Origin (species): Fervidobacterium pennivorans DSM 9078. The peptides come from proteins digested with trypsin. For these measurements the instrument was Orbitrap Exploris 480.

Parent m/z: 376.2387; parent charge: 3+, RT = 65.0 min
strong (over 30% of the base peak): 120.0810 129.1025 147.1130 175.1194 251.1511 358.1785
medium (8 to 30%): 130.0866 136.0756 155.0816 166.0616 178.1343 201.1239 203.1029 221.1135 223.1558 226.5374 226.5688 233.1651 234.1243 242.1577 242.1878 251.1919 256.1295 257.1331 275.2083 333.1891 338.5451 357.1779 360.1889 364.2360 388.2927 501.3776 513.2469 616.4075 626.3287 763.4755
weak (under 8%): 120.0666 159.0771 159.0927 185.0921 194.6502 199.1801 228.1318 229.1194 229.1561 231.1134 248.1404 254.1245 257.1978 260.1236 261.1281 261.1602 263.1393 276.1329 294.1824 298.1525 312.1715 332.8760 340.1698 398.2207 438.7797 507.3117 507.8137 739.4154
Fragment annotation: 120.0810: Imm-F, 129.1025: y1-H2O, 130.0866: y1-NH3, 147.1130: y1, 194.6502: y3^2, 223.1558: a2, 251.1511: b2, 251.1919: y4^2, 257.1978: y2-H2O, 275.2083: y2, 338.5451: y8^3, 364.2360: b3, 388.2927: y3, 398.2207: internal HLF, 438.7797: y7^2, 501.3776: y4, 507.3117: y8^2, 507.8137: y8^2+i, 513.2469: internal HLFD, 616.4075: y5, 626.3287: b5, 739.4154: b6, 763.4755: y6
Candidates, best first:
  LHLFDLLKK - 99%
Calculated mass: 1125.6910 Da; Bonds covered: 8 of 8; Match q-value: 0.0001; Organism: Fervidobacterium pennivorans; Order not fixed by the main ion series: none